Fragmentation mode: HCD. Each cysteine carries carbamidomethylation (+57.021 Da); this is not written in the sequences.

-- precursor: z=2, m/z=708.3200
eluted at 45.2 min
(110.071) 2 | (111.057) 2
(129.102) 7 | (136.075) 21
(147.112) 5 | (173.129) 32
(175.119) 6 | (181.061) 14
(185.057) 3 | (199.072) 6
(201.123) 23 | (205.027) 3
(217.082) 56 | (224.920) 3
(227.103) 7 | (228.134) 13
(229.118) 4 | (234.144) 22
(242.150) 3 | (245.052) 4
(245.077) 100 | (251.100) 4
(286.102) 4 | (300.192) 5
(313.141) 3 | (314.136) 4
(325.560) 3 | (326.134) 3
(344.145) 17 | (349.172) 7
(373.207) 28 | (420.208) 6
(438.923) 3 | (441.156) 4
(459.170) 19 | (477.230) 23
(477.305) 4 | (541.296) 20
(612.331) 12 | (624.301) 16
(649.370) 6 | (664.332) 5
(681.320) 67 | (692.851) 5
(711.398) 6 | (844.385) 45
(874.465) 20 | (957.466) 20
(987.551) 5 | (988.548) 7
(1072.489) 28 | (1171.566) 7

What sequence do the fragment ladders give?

With m/z 708.3200 and charge 2+, the precursor has a neutral mass of 1414.625 Da.

Reading from the C-terminal end, the y series starts at water plus a proton (19.018):
y1 147.112: +128.094 = K
y2 234.144: +87.032 = S
y3 349.172: +115.028 = D
y4 420.208: +71.036 = A
y5 477.230: +57.022 = G
y6 624.301: +147.071 = F
y7 681.320: +57.019 = G
y8 844.385: +163.065 = Y
y9 957.466: +113.081 = L/I
y10 1072.489: +115.023 = D
y11 1171.566: +99.077 = V
Intact peptide (MH+) less the final y ion: 244.07 = a gap that fits D + E (order open)

b series, N-terminal end first, starting from the mass of a proton (1.007):
b2 245.077: +244.070 = a gap that fits D + E, or M(+15.99) + P (order open)
b3 344.145: +99.068 = V
b4 459.170: +115.025 = D

That gives (244.070 Da)VDLYGFGADSK; these steps do not settle the rest. Each L may be isoleucine.

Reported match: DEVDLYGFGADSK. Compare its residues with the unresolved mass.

244.070 Da is DE, whose residues add up to 244.070.
The whole peptide comes to 1414.625 Da, against 1414.625 measured.

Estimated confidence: firm, 99%
Ion assignments: 245.08 b2 | 681.32 y7 | 217.08 a2 | 844.39 y8 | 1072.49 y10 | 477.23 y5 | 201.12 int. EV-28 | 234.14 y2 | 136.08 immonium Y | 957.47 y9 | 459.17 b4 | 344.15 b3 | 624.30 y6 | 1171.57 y11 | 349.17 y3 | 129.10 y1-18 | 420.21 y4 | 147.11 y1 | 229.12 int. EV | 441.16 b4-18 | 326.13 b3-18